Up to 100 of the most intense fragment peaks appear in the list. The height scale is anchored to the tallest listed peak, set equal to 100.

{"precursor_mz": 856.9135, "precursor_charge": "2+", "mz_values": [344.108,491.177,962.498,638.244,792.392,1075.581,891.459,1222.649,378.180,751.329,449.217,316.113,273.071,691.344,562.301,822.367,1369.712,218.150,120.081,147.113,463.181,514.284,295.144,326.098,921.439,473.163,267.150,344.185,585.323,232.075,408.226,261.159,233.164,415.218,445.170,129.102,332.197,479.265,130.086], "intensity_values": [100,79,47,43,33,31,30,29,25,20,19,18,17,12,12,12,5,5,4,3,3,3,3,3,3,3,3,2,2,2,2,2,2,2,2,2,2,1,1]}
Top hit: [Formyl]-EDAFFLAVTELAC[Carbamidomethyl]AK, very likely, 90%
Mods: formylation on the N-terminus and carbamidomethylation on C13
Elemental formula: C77H117N17O25S
Bonds covered: 13 of 14
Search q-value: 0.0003
Identified fragments:
120.081 → immonium F
129.102 → y1-H2O
130.086 → y1-NH3
147.113 → y1
218.150 → y2
232.075 → int(AC[Carbamidomethyl])
233.164 → int(FL-CO)
261.159 → int(FL)
267.150 → int(FF-CO)
273.071 → b2
295.144 → int(FF)
316.113 → a3
326.098 → b3-H2O
332.197 → int(FLA)
344.108 → b3
378.180 → y3
408.226 → int(FFL)
415.218 → int(TELA)
449.217 → y4
463.181 → a4
473.163 → b4-H2O
479.265 → int(AFFL)
491.177 → b4
562.301 → y5
638.244 → b5
691.344 → y6
751.329 → b6
792.392 → y7
822.367 → b7
891.459 → y8
921.439 → b8
962.498 → y9
1075.581 → y10
1222.649 → y11
1369.712 → y12

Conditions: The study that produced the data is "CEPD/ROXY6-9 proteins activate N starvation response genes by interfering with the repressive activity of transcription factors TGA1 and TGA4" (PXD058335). The specimen is from Arabidopsis thaliana. Sample details: strain: Col-0; material: root; treatment: biotin 150 µM, 1 h; extract: streptavidin pull-down of biotinylated proteins. Cleaved with trypsin. Run on Q Exactive HF. The software merged each recognised isotope cluster into one peak at charge 1.